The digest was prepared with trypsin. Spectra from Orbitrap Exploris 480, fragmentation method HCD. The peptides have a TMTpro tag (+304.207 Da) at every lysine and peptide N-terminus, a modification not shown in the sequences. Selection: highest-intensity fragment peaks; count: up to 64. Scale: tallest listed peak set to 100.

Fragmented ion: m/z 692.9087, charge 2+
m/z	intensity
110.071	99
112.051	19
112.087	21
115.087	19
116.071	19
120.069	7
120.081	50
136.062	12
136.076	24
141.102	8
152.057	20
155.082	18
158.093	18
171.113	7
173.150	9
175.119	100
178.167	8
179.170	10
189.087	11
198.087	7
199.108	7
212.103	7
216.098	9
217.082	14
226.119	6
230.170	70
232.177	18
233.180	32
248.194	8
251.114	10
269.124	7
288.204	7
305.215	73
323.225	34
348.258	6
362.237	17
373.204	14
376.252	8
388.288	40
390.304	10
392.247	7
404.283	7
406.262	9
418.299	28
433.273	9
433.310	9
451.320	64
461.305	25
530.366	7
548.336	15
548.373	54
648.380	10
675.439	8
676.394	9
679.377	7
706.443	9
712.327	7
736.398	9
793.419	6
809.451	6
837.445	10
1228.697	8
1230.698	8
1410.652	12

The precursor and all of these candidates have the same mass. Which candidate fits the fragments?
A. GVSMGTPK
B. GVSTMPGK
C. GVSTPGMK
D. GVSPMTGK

Result: A, GVSMGTPK.

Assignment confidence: firm, 99%
Ions assigned:
ion	m/z
y1	451.320
y2	548.373
y4	706.443
b1	362.237
b2	461.305
b3	548.336
b4	679.377
b5	736.398
b6	837.445
y2-H2O	530.366
a2	433.310
a6	809.451
cleaved tag	305.215